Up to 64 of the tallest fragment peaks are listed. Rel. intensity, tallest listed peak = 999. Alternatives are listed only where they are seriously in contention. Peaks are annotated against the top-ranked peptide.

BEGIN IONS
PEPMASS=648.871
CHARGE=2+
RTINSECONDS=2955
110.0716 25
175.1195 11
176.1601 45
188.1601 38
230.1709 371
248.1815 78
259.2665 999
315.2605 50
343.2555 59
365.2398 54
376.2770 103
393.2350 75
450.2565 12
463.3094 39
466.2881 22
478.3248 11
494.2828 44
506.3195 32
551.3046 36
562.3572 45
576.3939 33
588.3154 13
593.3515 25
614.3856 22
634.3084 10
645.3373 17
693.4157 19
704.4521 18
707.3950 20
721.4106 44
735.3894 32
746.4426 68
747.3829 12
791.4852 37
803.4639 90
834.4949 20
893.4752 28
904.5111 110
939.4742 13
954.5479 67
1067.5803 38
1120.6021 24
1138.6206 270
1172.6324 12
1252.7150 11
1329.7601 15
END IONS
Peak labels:
- y1 +K[TMT6plex], 376.2770
- y2 +W, 562.3572
- y4 +PS, 746.4426
- y5 +G, 803.4639
- y6 +T, 904.5111
- b1 +[TMT6plex]-Y, 393.2350
- b2 +T, 494.2828
- b3 +G, 551.3046
- b5 +PS, 735.3894
- a1, 365.2398
- a2, 466.2881
- a5, 707.3950
- tag ion, 230.1709
Hits:
#1 [TMT6plex]-YTGPSWK[TMT6plex] - 0.99
Modified residues: a TMT 6/10/11-plex tag on the N-terminus and a TMT 6/10/11-plex tag on K7
Backbone bonds with an ion: 5 of 6
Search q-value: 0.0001
From protein: Small ribosomal subunit protein uS4 (rpsD, P21466)
Protein positions: 4-10
Precursor neutral mass: 1295.727 Da
Residues the ladder does not order: P4-S5
Probably mixed in: [TMT6plex]-LYSQLSK[TMT6plex], charge 2, m/z 648.90; its peaks: y2 463.3094, b2 506.3195, y3 576.3939, b3 593.3515, y4 704.4521, b4 721.4106, y5 791.4852, b5 834.4949, y6 954.5479

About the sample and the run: The biological source of the sample is Bacillus subtilis PY79. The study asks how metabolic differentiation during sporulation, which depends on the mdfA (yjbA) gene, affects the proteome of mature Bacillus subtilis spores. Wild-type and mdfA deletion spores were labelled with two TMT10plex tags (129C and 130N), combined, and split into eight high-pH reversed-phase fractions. Conditions of this sample: strain: PY79; material: mature spores; extract: high pH reversed-phase peptide fraction; fraction: 6. Digestion enzyme: trypsin. Data acquired on Orbitrap Fusion.